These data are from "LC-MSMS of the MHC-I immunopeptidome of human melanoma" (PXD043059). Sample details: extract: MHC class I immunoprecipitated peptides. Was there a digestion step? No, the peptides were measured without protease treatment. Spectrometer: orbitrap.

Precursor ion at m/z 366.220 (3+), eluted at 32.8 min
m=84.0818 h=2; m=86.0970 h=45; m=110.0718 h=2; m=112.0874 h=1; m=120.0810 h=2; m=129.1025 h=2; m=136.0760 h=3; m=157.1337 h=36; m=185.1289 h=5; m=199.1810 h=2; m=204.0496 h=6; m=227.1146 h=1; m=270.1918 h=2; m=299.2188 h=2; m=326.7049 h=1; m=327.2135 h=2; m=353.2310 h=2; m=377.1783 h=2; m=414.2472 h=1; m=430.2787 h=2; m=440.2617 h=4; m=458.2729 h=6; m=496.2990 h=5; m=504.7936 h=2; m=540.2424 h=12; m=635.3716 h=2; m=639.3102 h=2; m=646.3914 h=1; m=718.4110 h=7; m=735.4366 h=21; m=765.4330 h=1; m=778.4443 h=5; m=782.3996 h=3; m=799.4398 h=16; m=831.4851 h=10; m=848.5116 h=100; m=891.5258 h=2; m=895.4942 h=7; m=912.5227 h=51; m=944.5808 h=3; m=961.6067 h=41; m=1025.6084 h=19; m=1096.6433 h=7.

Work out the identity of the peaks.
496.2990 → y(4)
326.7049 → y(5) 2+
799.4398 → y(6)
912.5227 → y(7)
1025.6084 → y(8)
185.1289 → b(2)
635.3716 → y(5)-NH3
735.4366 → y(6)-CH4SO
895.4942 → y(7)-NH3
961.6067 → y(8)-CH4SO
504.7936 → y(8)-NH3 2+
157.1337 → a(2)
1096.6433 → parent
86.0970 → imm. L/I
110.0718 → imm. H
112.0874 → imm. R-NH3

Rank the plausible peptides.
- ALLM(ox)RHRAL (99%)

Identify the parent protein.
Protein LDOC1 (LDOC1, O95751), residues 11 to 19.

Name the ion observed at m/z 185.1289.
The peak at m/z 185.1289 comes from b(2), that is, the first 2 residues (AL), charge 1+.

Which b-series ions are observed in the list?
b2.

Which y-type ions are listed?
y4, y5, y6, y7 and y8.